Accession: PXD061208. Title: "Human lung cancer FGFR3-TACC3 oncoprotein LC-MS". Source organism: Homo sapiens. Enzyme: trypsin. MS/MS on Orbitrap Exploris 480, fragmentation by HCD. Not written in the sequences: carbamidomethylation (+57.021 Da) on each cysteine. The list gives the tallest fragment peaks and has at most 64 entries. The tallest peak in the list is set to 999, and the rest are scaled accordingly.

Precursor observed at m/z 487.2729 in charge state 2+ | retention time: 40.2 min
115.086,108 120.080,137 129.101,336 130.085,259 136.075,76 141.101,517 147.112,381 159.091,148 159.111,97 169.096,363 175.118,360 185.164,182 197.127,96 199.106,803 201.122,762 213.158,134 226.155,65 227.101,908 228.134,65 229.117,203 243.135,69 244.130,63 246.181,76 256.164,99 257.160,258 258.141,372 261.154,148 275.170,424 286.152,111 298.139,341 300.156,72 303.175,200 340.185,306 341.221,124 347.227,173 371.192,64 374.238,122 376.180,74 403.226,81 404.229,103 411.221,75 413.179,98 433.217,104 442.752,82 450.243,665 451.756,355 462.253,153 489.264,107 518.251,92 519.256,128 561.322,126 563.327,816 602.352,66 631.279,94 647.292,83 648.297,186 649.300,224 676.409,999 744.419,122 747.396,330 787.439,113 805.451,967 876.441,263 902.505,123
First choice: APELLFGAR, 99%
Calculated monoisotopic mass: 972.5393 Da
Precursor mass error: -8.2 ppm
Matched intensity: 54%
From protein: Cyclin-dependent kinase 7 (CDK7, P50613)
Species: Homo sapiens
Observed mass: 972.531 Da
Stretches of unproven order: G7-A8
Explained peaks:
120.080 Imm-F
141.101 a2
169.096 b2
175.118 y1
199.106 PE-CO internal
227.101 PE internal
286.152 y3-NH3
298.139 b3
303.175 y3
340.185 PEL internal
403.226 y7(2+)
411.221 b4
433.217 y4-NH3
442.752 y8-H2O(2+)
450.243 y4
451.756 y8(2+)
563.327 y5
676.409 y6
787.439 y7-H2O
805.451 y7
902.505 y8